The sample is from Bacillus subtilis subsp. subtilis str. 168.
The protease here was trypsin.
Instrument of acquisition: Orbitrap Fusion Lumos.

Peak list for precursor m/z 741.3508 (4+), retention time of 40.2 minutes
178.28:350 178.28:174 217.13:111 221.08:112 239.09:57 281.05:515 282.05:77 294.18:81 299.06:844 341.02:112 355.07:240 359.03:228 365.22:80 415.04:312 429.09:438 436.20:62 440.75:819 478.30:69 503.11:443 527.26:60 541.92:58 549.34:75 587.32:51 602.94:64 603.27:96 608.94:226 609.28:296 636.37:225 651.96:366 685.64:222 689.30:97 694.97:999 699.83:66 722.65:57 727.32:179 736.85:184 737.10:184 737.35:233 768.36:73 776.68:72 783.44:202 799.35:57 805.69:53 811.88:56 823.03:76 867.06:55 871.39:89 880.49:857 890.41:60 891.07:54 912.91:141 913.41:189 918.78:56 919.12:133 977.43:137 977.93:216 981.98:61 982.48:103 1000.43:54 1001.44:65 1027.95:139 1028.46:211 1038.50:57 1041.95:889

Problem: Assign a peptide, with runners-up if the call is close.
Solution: GTRPDTNEEIERHSSDEEPFSALAFK, 0.99

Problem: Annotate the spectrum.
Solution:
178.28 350 ?
178.28 174 ?
217.13 111 ?
221.08 112 ?
239.09 57 ?
281.05 515 ?
282.05 77 ?
294.18 81 y(2)
299.06 844 ?
341.02 112 ?
355.07 240 ?
359.03 228 ?
365.22 80 y(3)
415.04 312 ?
429.09 438 ?
436.20 62 b(8)(2+)
440.75 819 y(8)(2+)
478.30 69 y(4)
503.11 443 ?
527.26 60 b(5)
541.92 58 ?
549.34 75 y(5)
587.32 51 int. PFSALA
602.94 64 ?
603.27 96 ?
608.94 226 b(16)(3+)
609.28 296 b(16)(3+) isotope
636.37 225 y(6)
651.96 366 b(17)(3+)
685.64 222 ?
689.30 97 ?
694.97 999 b(18)(3+)
699.83 66 b(12)(2+)
722.65 57 ?
727.32 179 b(19)(3+)
736.85 184 parent-18(4+)
737.10 184 parent-17(4+)
737.35 233 parent-17(4+) isotope
768.36 73 b(13)(2+)
776.68 72 ?
783.44 202 y(7)
799.35 57 ?
805.69 53 ?
811.88 56 b(14)(2+)
823.03 76 ?
867.06 55 ?
871.39 89 b(8)
880.49 857 y(8)
890.41 60 b(24)(3+)
891.07 54 ?
912.91 141 b(16)(2+)
913.41 189 b(16)(2+) isotope
918.78 56 ?
919.12 133 ?
977.43 137 b(17)(2+)
977.93 216 b(17)(2+) isotope
981.98 61 y(17)(2+)
982.48 103 y(17)(2+) isotope
1000.43 54 b(9)
1001.44 65 b(9) isotope
1027.95 139 ?
1028.46 211 ?
1038.50 57 ?
1041.95 889 b(18)(2+)

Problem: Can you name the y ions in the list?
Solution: y2, y3, y4, y5, y6, y7, y8 and y17.

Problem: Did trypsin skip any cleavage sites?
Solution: The enzyme failed to cut after R12, giving a count of 1.

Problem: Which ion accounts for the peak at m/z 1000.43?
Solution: The ion at m/z 1000.43 is b(9), corresponding to the first 9 residues (GTRPDTNEE), charge 1+.